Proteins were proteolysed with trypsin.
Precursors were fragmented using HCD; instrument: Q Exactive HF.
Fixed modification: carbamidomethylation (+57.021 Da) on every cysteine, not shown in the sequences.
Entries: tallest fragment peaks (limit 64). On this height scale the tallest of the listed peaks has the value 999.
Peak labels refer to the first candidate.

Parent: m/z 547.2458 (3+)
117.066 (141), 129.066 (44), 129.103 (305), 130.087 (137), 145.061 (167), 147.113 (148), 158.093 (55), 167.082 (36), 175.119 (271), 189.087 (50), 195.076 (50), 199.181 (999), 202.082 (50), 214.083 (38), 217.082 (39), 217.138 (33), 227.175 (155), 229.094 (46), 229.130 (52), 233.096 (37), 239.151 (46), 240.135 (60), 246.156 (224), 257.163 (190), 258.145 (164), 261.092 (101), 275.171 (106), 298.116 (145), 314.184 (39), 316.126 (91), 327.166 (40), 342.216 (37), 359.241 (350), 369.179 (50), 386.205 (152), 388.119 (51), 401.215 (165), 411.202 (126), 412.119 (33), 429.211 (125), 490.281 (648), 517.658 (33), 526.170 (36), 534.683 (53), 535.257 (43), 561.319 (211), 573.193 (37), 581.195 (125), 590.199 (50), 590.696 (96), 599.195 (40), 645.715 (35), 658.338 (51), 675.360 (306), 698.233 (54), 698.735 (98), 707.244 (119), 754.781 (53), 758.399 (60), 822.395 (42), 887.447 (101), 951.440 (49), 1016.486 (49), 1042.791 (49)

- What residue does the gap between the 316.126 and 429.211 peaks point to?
  The interval measures 113.085 and matches leucine or isoleucine (L/I), residue mass 113.084.

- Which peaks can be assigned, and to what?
  * 175.119 = y1
* 246.156 = y2
* 359.241 = y3
* 490.281 = y4
* 561.319 = y5
* 675.360 = y6
* 822.395 = y7
* 951.440 = y8
* 145.061 = b2
* 202.082 = b3
* 316.126 = b5
* 429.211 = b6
* 158.093 = y1-NH3
* 229.130 = y2-NH3
* 342.216 = y3-NH3
* 658.338 = y6-NH3
* 758.399 = y7-CH4SO
* 887.447 = y8-CH4SO
* 1016.486 = y9-CH4SO
* 298.116 = b5-H2O
* 411.202 = b6-H2O
* 117.066 = a2
* 401.215 = a6
* 229.094 = internal GGGG
* 233.096 = internal ME-CO
* 261.092 = internal ME

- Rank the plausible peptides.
  SGGGGLMEEM(+15.99)NAMLAR
Conf.: firm, 99%

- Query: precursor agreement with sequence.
  theoretical_mz=547.2461; error=-0.5 ppm.

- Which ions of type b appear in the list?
  b2, b3, b5 and b6.

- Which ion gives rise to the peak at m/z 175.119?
  m/z 175.119 is identified as y1, representing the last residue (R), charge 1+.